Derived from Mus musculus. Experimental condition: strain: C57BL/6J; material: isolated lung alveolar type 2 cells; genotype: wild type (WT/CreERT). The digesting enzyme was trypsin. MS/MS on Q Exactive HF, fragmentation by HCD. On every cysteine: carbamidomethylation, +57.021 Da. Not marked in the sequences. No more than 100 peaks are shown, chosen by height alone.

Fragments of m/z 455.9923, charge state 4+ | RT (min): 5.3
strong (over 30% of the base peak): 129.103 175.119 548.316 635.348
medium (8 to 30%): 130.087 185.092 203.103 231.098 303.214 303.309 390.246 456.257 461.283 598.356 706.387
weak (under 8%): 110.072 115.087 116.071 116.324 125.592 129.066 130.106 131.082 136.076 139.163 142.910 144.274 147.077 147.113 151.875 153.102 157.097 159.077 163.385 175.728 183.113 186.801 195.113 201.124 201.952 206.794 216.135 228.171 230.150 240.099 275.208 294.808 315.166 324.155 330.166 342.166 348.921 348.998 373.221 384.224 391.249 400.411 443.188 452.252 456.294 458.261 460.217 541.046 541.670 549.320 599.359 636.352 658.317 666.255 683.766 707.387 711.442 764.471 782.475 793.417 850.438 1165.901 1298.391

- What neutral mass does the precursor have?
  Computed: 1819.940 Da. Method: (m/z − 1.00728) × 4.

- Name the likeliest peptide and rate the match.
  1. KTEVKPSSNGSASSASKR | 99%

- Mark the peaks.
  175.119 y1, 230.150 b2, 303.214 y2, 330.166 internal TEV, 342.166 b3-NH3, 373.221 y3-NH3, 390.246 y3, 391.249 y3 isotope, 443.188 internal PSSNG, 458.261 b4, 461.283 y4, 548.316 y5, 549.320 y5 isotope, 635.348 y6, 636.352 y6 isotope, 706.387 y7, 707.387 y7 isotope, 793.417 y8, 850.438 y9

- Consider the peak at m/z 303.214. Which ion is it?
  It is y2 at m/z 303.214: the last 2 residues (KR), charge 1+.